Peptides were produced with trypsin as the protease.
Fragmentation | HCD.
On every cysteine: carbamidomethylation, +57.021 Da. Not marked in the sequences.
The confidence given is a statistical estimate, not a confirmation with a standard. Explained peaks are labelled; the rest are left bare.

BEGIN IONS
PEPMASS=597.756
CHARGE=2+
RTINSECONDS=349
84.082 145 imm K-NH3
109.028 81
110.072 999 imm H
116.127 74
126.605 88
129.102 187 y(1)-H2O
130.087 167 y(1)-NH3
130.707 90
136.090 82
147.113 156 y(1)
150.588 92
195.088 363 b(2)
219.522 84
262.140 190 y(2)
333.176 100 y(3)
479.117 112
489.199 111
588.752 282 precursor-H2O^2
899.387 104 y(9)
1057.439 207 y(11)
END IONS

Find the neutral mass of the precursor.
1193.497 Da, obtained as 2 × (m/z − 1.00728).

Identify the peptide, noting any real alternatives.
HGTSSSSSMADK
Posterior probability: 99%
Not ruled out: n/a